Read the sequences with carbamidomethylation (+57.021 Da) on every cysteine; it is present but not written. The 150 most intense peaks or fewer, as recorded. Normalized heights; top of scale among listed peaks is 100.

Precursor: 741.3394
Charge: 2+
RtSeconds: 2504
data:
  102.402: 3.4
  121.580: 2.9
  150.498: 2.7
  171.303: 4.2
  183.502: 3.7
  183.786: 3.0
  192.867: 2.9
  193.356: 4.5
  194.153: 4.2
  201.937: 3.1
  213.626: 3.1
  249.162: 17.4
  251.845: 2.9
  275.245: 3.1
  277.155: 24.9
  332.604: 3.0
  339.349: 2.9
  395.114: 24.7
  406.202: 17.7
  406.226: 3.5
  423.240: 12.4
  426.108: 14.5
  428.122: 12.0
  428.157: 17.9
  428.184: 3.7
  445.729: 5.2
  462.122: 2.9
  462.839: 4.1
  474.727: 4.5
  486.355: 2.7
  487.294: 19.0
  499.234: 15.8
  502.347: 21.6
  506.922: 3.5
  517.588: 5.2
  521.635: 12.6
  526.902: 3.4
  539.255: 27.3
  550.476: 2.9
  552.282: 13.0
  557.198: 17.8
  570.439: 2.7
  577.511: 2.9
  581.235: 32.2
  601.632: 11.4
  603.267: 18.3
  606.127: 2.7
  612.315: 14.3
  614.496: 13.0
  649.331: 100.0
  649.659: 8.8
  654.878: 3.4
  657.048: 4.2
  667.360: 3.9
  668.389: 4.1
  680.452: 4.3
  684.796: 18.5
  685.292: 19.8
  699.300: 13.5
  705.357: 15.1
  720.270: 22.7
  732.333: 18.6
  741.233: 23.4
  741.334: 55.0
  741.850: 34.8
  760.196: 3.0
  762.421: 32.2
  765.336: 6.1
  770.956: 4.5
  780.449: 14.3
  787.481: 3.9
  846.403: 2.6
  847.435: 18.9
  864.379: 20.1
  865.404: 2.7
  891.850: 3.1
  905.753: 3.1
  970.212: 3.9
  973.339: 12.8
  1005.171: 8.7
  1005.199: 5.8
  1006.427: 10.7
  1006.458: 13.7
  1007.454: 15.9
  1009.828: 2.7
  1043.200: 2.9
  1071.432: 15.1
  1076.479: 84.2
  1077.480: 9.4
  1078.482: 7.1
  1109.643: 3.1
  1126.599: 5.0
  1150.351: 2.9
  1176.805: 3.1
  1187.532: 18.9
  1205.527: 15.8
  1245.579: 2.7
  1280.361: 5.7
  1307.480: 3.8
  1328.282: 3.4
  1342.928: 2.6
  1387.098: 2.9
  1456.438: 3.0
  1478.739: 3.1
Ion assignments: y5 649.331; y8 1076.479; y6 762.421; b2 277.155; b5 720.270; y10++ iso1 685.292; y9-H2O 1187.532; precursor-H2O++ 732.333; y10++ 684.796; y9++ 603.267; internal AY(+79.97)L 428.157; b3 406.202; a2 249.162; y9 1205.527; y4 552.282; y3 423.240; y8 iso1 1077.480; y8 iso2 1078.482
Candidates, best first:
1. LYEAY(+79.97)LPETFR, very strong
Modified residues: phosphorylation on Y5; Chemical formula: C67H97N14O22P; Error: +0.2 ppm; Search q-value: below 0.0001; Species: Homo sapiens; Neutral mass: 1480.664 Da; Residues the ladder does not order: A4-Y5, T9-R11

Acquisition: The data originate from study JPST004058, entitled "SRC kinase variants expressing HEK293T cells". Taxon: Homo sapiens. Recorded for this sample: strain: HEK293T; material: cell lysate; extract: TiO2 phosphopeptide enrichment. Digestion was done with trypsin.